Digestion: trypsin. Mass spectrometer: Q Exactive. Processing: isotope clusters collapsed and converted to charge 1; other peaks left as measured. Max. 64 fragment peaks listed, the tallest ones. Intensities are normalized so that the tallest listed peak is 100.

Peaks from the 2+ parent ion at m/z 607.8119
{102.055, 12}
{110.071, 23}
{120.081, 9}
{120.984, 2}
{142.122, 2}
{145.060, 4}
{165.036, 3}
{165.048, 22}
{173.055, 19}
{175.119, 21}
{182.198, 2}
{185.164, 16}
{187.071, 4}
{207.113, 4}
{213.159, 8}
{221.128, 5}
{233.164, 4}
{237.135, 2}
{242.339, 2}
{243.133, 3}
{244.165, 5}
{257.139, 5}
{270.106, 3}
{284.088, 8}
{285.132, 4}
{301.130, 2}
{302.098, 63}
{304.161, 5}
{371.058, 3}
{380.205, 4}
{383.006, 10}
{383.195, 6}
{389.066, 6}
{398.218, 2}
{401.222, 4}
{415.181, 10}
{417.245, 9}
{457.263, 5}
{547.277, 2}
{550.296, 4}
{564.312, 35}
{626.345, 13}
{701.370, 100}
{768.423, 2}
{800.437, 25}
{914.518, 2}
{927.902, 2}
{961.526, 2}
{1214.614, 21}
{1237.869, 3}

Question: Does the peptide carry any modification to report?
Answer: No modifications to list.

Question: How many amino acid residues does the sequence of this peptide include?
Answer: Number of residues: 10.

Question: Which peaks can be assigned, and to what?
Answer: 175.119 y1, 304.161 y2, 417.245 y3, 564.312 y4, 701.370 y5, 800.437 y6, 457.263 y7++, 550.296 y9++, 173.055 b2, 302.098 b3, 415.181 b4, 284.088 b3-H2O, 145.060 a2, 1214.614 prec, 185.164 internal LV-CO, 187.071 internal GE, 213.159 internal LV, 237.135 internal VH, 243.133 internal EL, 257.139 internal HF-CO, 285.132 internal HF, 398.218 internal HFI, 102.055 imm(E), 110.071 imm(H), 120.081 imm(F)

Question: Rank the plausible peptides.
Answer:
1. DGELVHFIER, probability 99%

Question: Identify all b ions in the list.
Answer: b2, b3 and b4.